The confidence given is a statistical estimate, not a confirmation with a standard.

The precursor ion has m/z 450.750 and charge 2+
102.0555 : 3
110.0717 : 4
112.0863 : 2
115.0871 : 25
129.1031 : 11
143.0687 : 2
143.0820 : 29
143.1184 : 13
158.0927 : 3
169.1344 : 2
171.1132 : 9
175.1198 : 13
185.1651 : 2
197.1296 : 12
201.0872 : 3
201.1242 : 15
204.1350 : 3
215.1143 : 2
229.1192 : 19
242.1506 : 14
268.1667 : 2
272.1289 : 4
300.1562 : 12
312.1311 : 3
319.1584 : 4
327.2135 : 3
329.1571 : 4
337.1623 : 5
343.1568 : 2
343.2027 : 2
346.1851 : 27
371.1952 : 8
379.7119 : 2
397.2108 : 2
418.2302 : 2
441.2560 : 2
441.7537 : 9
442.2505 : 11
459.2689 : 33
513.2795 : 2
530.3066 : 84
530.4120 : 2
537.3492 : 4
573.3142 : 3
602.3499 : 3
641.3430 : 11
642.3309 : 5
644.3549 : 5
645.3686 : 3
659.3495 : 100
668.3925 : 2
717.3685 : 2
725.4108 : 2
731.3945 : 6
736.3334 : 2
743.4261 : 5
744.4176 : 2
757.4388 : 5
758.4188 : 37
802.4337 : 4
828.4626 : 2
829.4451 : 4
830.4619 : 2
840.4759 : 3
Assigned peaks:
y1 175.1198
y3 346.1851
y4 459.2689
y5 530.3066
y6 659.3495
y7 758.4188
y7^2 379.7119
b2 143.0820
b3 242.1506
b4 371.1952
y1-NH3 158.0927
y3-NH3 329.1571
y4-H2O 441.2560
y5-NH3 513.2795
y6-H2O 641.3430
a2 115.0871
internal-AV-CO 143.1184
internal-AV 171.1132
internal-EA 201.0872
internal-VE-CO 201.1242
internal-VE 229.1192
internal-AVE 300.1562
imm E 102.0555
imm R-NH3 112.0863
Likeliest peptide: AAVEALGNR (firm, 99%)
Elemental formula: C37H65N13O13 | Calculated mass: 899.4825 Da | Explained intensity: 75% | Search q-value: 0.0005 | Protein match: L-fuculose-phosphate aldolase (SAMN02745219_01218, A0A1M6EJD1) | Protein positions: 144-152 | Peptide ends: one end was not made by the enzyme

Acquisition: The sample under study is from Desulfofundulus sp. TPOSR. Conditions of this sample: strain: TPOSR (DSM 110707); genome: GCF_011393055.1; material: cells; treatment: lactate (20 mM) as electron donor; time: mid-exponential phase. Digestion was done with trypsin. Tandem mass spectra were obtained on Orbitrap Exploris 480 by means of HCD fragmentation.